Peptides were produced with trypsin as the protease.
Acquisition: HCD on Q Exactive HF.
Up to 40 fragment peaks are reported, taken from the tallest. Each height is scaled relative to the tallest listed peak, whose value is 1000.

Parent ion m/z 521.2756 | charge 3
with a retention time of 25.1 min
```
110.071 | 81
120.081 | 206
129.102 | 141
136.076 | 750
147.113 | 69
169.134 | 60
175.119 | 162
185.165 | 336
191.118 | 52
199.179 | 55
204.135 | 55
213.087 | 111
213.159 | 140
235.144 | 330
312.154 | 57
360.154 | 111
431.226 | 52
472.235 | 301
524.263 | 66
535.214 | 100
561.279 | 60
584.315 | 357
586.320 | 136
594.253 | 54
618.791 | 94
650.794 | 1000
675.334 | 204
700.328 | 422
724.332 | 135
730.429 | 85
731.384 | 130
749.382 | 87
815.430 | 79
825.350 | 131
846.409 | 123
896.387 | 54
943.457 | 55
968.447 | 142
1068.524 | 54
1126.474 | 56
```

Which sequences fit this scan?
LVIDDKEYPVGEGK (prob. 99%)

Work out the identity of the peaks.
y1-H2O = 129.102, imm Y = 136.076, y1 = 147.113, a2 = 185.165, y2 = 204.135, b2 = 213.159, y5-NH3 = 472.235, y10++ = 561.279, y6 = 586.320, y11++ = 618.791, y12++ = 675.334, y7 = 749.382

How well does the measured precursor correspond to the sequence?
m/z (calc) = 521.2751; error = +0.9 ppm.

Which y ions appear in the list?
y1, y2, y6, y7, y10, y11 and y12.